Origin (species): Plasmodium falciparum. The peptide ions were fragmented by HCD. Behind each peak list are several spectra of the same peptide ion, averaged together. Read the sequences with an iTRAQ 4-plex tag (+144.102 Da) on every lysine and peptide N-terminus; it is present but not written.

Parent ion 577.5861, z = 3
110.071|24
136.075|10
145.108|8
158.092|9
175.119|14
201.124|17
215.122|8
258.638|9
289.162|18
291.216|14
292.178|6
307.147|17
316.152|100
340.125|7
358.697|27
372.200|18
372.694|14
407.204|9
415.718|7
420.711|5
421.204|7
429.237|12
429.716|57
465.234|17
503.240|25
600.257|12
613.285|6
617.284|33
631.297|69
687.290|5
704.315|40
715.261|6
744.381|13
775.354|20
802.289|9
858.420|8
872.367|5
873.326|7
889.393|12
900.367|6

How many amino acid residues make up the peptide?
Its length is 13 residues.

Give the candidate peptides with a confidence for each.
FHSDINASNMT(ph)NR 99%

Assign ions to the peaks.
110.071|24 [Imm-H]
136.075|10 [unassigned]
145.108|8 [cleaved tag]
158.092|9 [y_1-NH3]
175.119|14 [y_1]
201.124|17 [unassigned]
215.122|8 [b_2 2+]
258.638|9 [b_3 2+]
289.162|18 [y_2]
291.216|14 [unassigned]
292.178|6 [b_1]
307.147|17 [b_4-H2O 2+]
316.152|100 [b_4 2+]
340.125|7 [internal-HSD]
358.697|27 [unassigned]
372.200|18 [y_3-H3PO4]
372.694|14 [b_5 2+]
407.204|9 [unassigned]
415.718|7 [unassigned]
420.711|5 [b_6-H2O 2+]
421.204|7 [b_6-NH3 2+]
429.237|12 [b_2]
429.716|57 [b_6 2+]
465.234|17 [b_7 2+]
503.240|25 [y_4-H3PO4]
600.257|12 [unassigned]
613.285|6 [b_4-H2O]
617.284|33 [y_5-H3PO4]
631.297|69 [b_4]
687.290|5 [unassigned]
704.315|40 [y_6-H3PO4]
715.261|6 [y_5]
744.381|13 [b_5]
775.354|20 [y_7-H3PO4]
802.289|9 [y_6]
858.420|8 [b_6]
872.367|5 [unassigned]
873.326|7 [y_7]
889.393|12 [y_8-H3PO4]
900.367|6 [unassigned]

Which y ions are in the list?
y1, y2, y5, y6 and y7.